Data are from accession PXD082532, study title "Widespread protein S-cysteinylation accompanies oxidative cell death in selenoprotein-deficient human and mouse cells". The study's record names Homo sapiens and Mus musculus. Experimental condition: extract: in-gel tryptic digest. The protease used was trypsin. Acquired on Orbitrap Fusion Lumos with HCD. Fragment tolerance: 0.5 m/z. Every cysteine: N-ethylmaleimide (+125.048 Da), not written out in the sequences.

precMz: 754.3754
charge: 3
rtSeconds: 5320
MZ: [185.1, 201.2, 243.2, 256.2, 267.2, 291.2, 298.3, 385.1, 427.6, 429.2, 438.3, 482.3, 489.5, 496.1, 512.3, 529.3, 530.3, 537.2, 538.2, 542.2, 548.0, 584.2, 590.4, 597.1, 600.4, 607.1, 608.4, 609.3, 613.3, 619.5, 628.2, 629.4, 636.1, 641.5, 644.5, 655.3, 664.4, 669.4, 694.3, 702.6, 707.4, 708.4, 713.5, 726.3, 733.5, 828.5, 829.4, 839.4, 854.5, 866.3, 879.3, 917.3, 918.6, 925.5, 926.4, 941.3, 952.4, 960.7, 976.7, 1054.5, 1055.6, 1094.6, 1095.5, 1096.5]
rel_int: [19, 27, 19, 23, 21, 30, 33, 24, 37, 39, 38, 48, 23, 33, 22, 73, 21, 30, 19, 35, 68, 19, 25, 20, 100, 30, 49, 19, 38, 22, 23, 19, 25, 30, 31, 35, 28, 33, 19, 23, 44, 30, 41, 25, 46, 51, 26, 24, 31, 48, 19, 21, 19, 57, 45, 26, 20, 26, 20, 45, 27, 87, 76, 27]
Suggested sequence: VRPEPN(deam)GDLDLEAM(ox)VAVFGSK
Conf.: very likely, 95%
PTMs: deamidation on N6 and oxidation on M14; Elemental formula: C98H157N25O34S; Precursor mass error: -0.1 ppm; Share of listed intensity explained: 36%; Residues the ladder does not order: V1-R2, P3-E4, P5-N6, G7-D8, L9-D10, G19-K21
Marked peaks: 256.2 is b2, 291.2 is y3, 438.3 is y4, 482.3 is b4, 537.2 is y5, 548.0 is b10^2, 590.4 is y6-18, 608.4 is y6, 609.3 is y6+i, 694.3 is b6, 707.4 is y7, 854.5 is y8, 866.3 is b8, 925.5 is y9, 1054.5 is y10, 1055.6 is y10+i, 1094.6 is b10, 1095.5 is b10+i